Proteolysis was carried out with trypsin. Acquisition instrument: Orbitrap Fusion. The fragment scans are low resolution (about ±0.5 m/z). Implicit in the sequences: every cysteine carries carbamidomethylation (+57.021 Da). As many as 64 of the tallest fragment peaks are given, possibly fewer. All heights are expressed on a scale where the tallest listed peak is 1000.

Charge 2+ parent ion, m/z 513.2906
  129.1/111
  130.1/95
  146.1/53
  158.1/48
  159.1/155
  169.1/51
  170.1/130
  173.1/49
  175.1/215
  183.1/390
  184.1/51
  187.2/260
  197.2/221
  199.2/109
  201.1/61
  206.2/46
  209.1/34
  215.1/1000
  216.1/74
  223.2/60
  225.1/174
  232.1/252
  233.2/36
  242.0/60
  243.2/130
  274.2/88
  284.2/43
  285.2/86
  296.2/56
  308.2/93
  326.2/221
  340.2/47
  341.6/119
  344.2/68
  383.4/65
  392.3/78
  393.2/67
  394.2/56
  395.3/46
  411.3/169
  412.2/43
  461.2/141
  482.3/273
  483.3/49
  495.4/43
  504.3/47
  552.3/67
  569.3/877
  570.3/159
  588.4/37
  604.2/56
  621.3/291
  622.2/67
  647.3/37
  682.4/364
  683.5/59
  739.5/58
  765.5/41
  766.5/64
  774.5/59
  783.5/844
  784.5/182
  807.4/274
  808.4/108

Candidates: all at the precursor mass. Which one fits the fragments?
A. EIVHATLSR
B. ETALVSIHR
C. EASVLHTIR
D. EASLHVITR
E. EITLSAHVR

Chosen: E (EITLSAHVR). Series b and y, matched ions: 6 for A, 1 for B, 2 for C, 2 for D and 13 for E.

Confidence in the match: very strong
Annotation: y(1)-NH3 (158.1) | y(1) (175.1) | a(2) (215.1) | b(2)-H2O (225.1) | b(2) (243.2) | y(2) (274.2) | y(5)++ (285.2) | b(3)-H2O (326.2) | b(3) (344.2) | y(7)++ (392.3) | y(3) (411.3) | y(3) isotope (412.2) | y(4) (482.3) | y(4) isotope (483.3) | parent-H2O++ (504.3) | y(5)-NH3 (552.3) | y(5) (569.3) | y(5) isotope (570.3) | y(6) (682.4) | y(6) isotope (683.5) | y(7)-H2O (765.5) | y(7)-NH3 (766.5) | y(7) (783.5) | y(7) isotope (784.5)